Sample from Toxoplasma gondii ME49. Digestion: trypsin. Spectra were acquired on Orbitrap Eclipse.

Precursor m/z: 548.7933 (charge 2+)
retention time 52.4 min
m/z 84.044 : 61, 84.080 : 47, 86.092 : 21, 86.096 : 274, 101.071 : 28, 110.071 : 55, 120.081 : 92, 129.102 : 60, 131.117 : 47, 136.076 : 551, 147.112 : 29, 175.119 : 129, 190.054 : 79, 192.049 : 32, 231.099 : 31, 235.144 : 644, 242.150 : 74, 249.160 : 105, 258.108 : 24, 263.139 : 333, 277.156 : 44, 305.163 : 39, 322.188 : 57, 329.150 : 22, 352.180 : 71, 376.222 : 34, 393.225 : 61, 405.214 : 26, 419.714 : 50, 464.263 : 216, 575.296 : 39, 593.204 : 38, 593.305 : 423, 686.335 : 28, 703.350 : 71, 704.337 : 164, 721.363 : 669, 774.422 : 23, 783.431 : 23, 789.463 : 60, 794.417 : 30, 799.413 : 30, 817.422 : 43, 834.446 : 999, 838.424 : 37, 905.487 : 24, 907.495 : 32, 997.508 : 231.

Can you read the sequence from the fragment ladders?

For precursor m/z 548.7933 and charge 2+: neutral mass 1095.572 Da.

y series, C-terminal residue first, counted from water plus a proton (19.018):
y1 175.119: +156.101 = R
y2 322.188: +147.069 = F
y3 393.225: +71.037 = A
y4 464.263: +71.038 = A
y5 593.305: +129.042 = E
y6 721.363: +128.058 = Q
y7 834.446: +113.083 = L/I
y8 997.508: +163.062 = Y
The last y ion falls 99.07 short of MH+, which corresponds to V

b ladder, read from the N-terminal end, beginning with a proton (1.007):
b2 263.139: +262.132 = a gap consistent with V + Y
b3 376.222: +113.083 = L/I

With a calculated mass of 1095.571 Da, VYLQEAAFR is the matched peptide. Telling L from I takes more than these masses.

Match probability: 99%
Assignments:
| m/z | ion |
|---|---|
| 175.12 | y1 |
| 322.19 | y2 |
| 393.23 | y3 |
| 464.26 | y4 |
| 593.31 | y5 |
| 721.36 | y6 |
| 834.45 | y7 |
| 997.51 | y8 |
| 263.14 | b2 |
| 376.22 | b3 |
| 305.16 | y2-NH3 |
| 575.30 | y5-H2O |
| 703.35 | y6-H2O |
| 704.34 | y6-NH3 |
| 352.18 | y6-H2O^2+ |
| 817.42 | y7-NH3 |
| 235.14 | a2 |
| 242.15 | int(LQ) |
| 249.16 | int(YL-CO) |
| 258.11 | int(QE) |
| 277.16 | int(YL) |
| 405.21 | int(YLQ) |
| 84.04 | imm E-H2O |
| 86.10 | imm L/I |
| 101.07 | imm Q |
| 120.08 | imm F |
| 136.08 | imm Y |